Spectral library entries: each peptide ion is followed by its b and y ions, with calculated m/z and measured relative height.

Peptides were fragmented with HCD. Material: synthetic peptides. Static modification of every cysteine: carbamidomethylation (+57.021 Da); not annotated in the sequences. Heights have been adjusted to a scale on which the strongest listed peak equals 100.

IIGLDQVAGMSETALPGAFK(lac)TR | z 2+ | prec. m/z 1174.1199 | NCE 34
mz 175.119 intens 13 "y1"
mz 227.175 intens 13 "b2"
mz 276.167 intens 5 "y2"
mz 284.197 intens 24 "b3"
mz 476.283 intens 5 "y3"
mz 512.308 intens 3 "b5"
mz 623.351 intens 5 "y4"
mz 640.366 intens 4 "b6"
mz 848.462 intens 100 "y7"
mz 961.547 intens 17 "y8"
mz 1032.584 intens 11 "y9"
mz 1133.631 intens 19 "y10"
mz 1262.674 intens 12 "y11"
mz 1349.706 intens 28 "y12"
mz 1480.746 intens 9 "y13"
mz 1537.768 intens 35 "y14"
mz 1608.805 intens 47 "y15"
mz 1707.873 intens 4 "y16"

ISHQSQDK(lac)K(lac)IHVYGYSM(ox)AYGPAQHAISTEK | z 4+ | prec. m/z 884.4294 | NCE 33
mz 147.113 intens 73 "y1"
mz 276.155 intens 23 "y2"
mz 338.182 intens 47 "b3"
mz 393.211 intens 18 "y7 2+"
mz 464.235 intens 64 "y4"
mz 466.241 intens 31 "b4"
mz 541.285 intens 100 "y10 2+"
mz 569.796 intens 27 "y11 2+"
mz 570.293 intens 36 "b13 3+"
mz 577.319 intens 30 "y5"
mz 648.356 intens 46 "y6"
mz 651.328 intens 35 "y12 2+"
mz 721.677 intens 14 "b17 3+"
mz 723.870 intens 33 "b11 2+"
mz 785.415 intens 93 "y7"
mz 854.936 intens 26 "b13 2+"
mz 883.447 intens 17 "b14 2+"
mz 913.474 intens 25 "y8"
mz 964.979 intens 25 "b15 2+"
mz 995.454 intens 20 "y18 2+"
mz 996.474 intens 28 "b8"
mz 1008.495 intens 37 "b16 2+"
mz 1081.564 intens 73 "y10"
mz 1082.012 intens 33 "b17 2+"
mz 1113.518 intens 19 "y20 2+"
mz 1117.531 intens 20 "b18 2+"
mz 1138.585 intens 100 "y11"
mz 1196.591 intens 28 "b9"
mz 1227.573 intens 32 "b20 2+"
mz 1301.648 intens 33 "y12"
mz 1372.686 intens 26 "y13"

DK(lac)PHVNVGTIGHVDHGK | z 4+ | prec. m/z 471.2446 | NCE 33
mz 147.113 intens 65 "y1"
mz 204.134 intens 49 "y2"
mz 278.148 intens 5 "y5 2+"
mz 341.193 intens 69 "y3"
mz 346.677 intens 26 "y6 2+"
mz 375.188 intens 39 "y7 2+"
mz 431.725 intens 31 "b7 2+"
mz 431.730 intens 31 "y8 2+"
mz 456.220 intens 36 "y4"
mz 482.254 intens 13 "y9 2+"
mz 510.759 intens 55 "b9 2+"
mz 510.765 intens 55 "y10 2+"
mz 555.289 intens 45 "y5"
mz 567.301 intens 21 "b10 2+"
mz 649.330 intens 5 "b5"
mz 664.341 intens 5 "b12 2+"
mz 692.347 intens 30 "y6"
mz 749.369 intens 100 "y7"
mz 862.442 intens 26 "b7"
mz 862.453 intens 26 "y8"
mz 963.501 intens 12 "y9"
mz 1020.511 intens 34 "b9"
mz 1020.522 intens 34 "y10"

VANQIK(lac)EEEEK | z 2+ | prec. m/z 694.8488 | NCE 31
mz 147.113 intens 18 "y1"
mz 171.113 intens 40 "b2"
mz 276.155 intens 26 "y2"
mz 285.156 intens 23 "b3"
mz 332.145 intens 1 "y5 2+"
mz 405.198 intens 15 "y3"
mz 413.214 intens 23 "b4"
mz 428.232 intens 2 "b7 2+"
mz 432.203 intens 6 "y6 2+"
mz 488.745 intens 2 "y7 2+"
mz 526.298 intens 11 "b5"
mz 534.241 intens 34 "y4"
mz 552.775 intens 3 "y8 2+"
mz 609.796 intens 5 "y9 2+"
mz 645.315 intens 3 "y10 2+"
mz 663.283 intens 35 "y5"
mz 726.414 intens 3 "b6"
mz 855.457 intens 2 "b7"
mz 863.399 intens 100 "y6"
mz 976.483 intens 47 "y7"
mz 1104.542 intens 9 "y8"
mz 1218.585 intens 19 "y9"
mz 1289.622 intens 11 "y10"

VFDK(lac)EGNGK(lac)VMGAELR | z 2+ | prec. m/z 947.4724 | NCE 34
mz 175.119 intens 100 "y1"
mz 247.144 intens 11 "b2"
mz 288.203 intens 30 "y2"
mz 545.304 intens 27 "y5"
mz 562.287 intens 7 "b4"
mz 676.345 intens 41 "y6"
mz 775.413 intens 21 "y7"
mz 1032.551 intens 28 "y9"
mz 1146.594 intens 13 "y10"
mz 1203.615 intens 53 "y11"
mz 1332.658 intens 31 "y12"
mz 1647.801 intens 8 "y14"

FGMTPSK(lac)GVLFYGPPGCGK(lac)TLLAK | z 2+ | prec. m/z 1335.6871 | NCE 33
mz 147.113 intens 10 "y1"
mz 205.097 intens 12 "b2"
mz 218.150 intens 13 "y2"
mz 331.234 intens 11 "y3"
mz 336.138 intens 10 "b3"
mz 437.185 intens 11 "b4"
mz 444.318 intens 11 "y4"
mz 545.366 intens 17 "y5"
mz 745.482 intens 6 "y6"
mz 802.503 intens 13 "y7"
mz 977.476 intens 10 "b9"
mz 1019.555 intens 6 "y9"
mz 1090.560 intens 5 "b10"
mz 1270.682 intens 100 "y12"

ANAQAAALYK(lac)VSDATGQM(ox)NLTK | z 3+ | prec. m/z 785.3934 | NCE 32
mz 147.113 intens 80 "y1"
mz 186.087 intens 100 "b2"
mz 248.160 intens 42 "y2"
mz 257.124 intens 38 "b3"
mz 385.183 intens 48 "b4"
mz 454.729 intens 10 "y8 2+"
mz 456.220 intens 68 "b5"
mz 475.287 intens 27 "y4"
mz 527.257 intens 38 "b6"
mz 537.783 intens 4 "b10 2+"
mz 622.323 intens 14 "y5"
mz 640.811 intens 6 "y12 2+"
mz 807.403 intens 78 "y7"
mz 908.451 intens 70 "y8"
mz 979.488 intens 13 "y9"
mz 997.468 intens 30 "b19 2+"
mz 1049.528 intens 8 "y19 2+"
mz 1074.558 intens 14 "b10"
mz 1094.515 intens 25 "y10"
mz 1181.547 intens 39 "y11"
mz 1280.615 intens 17 "y12"
mz 1446.722 intens 10 "b14"
mz 1480.731 intens 4 "y13"

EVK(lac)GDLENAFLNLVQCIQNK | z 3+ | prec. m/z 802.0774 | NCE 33
mz 147.113 intens 19 "y1"
mz 229.118 intens 15 "b2"
mz 261.156 intens 70 "y2"
mz 389.214 intens 67 "y3"
mz 422.208 intens 18 "b7 2+"
mz 429.234 intens 32 "b3"
mz 479.230 intens 31 "b8 2+"
mz 486.256 intens 10 "b4"
mz 502.298 intens 52 "y4"
mz 514.748 intens 38 "b9 2+"
mz 588.283 intens 10 "b10 2+"
mz 601.283 intens 21 "b5"
mz 644.825 intens 15 "b11 2+"
mz 714.367 intens 39 "b6"
mz 843.409 intens 43 "b7"
mz 957.452 intens 41 "b8"
mz 1028.490 intens 100 "b9"
mz 1175.558 intens 35 "b10"
mz 1288.642 intens 10 "b11"
mz 1402.685 intens 5 "b12"

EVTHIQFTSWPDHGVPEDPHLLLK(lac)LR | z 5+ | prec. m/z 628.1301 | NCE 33
mz 175.119 intens 7 "y1"
mz 229.118 intens 2 "b2"
mz 288.203 intens 3 "y2"
mz 467.225 intens 3 "b4"
mz 482.819 intens 33 "y7 2+"
mz 488.319 intens 12 "y3"
mz 531.345 intens 100 "y8 2+"
mz 565.990 intens 4 "y14 3+"
mz 588.859 intens 3 "y9 2+"
mz 601.403 intens 17 "y4"
mz 636.683 intens 9 "y16 3+"
mz 654.311 intens 1 "b17 3+"
mz 701.906 intens 20 "y11 2+"
mz 708.367 intens 4 "b6"
mz 714.487 intens 40 "y5"
mz 727.720 intens 3 "y18 3+"
mz 751.440 intens 2 "y12 2+"
mz 761.402 intens 5 "y19 3+"
mz 779.951 intens 2 "y13 2+"
mz 810.425 intens 3 "y20 3+"
mz 818.381 intens 2 "b14 2+"
mz 827.571 intens 53 "y6"
mz 848.481 intens 3 "y14 2+"
mz 855.436 intens 4 "b7"
mz 905.994 intens 1 "y15 2+"
mz 954.521 intens 4 "y16 2+"
mz 964.630 intens 6 "y7"
mz 1061.683 intens 9 "y8"
mz 1402.805 intens 8 "y11"